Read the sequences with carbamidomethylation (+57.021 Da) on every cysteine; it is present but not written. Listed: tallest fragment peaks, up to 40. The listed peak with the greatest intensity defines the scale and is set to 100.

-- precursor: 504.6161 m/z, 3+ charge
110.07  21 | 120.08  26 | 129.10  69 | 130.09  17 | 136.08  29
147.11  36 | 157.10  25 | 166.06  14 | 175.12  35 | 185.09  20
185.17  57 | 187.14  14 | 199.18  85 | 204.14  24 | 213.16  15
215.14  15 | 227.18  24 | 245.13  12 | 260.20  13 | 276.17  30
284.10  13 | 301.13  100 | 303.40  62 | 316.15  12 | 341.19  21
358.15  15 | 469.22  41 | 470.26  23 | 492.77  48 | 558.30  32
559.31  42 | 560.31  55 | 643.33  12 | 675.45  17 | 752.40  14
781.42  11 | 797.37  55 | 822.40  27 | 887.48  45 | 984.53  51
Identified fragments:
- y1-H2O, 129.10
- y1-NH3, 130.09
- y1, 147.11
- a2, 199.18
- b2, 227.18
- internal LSD, 316.15
- y8++, 492.77
- y11++, 643.33
- y7, 887.48
- y8, 984.53
Hits:
- LLSDVPPKQVCQK, 90%
Elemental formula: C66H114N18O20S | Calculated mass: 1510.8177 Da | Error: +5.8 ppm | Bond coverage: 4 of 12 | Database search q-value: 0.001 | Protein's organism: Drosophila melanogaster | Neutral mass: 1510.826 Da

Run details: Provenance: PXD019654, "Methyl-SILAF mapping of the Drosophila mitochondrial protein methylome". The analysed material came from Drosophila melanogaster. The protease here was trypsin. Ions fragmented via HCD.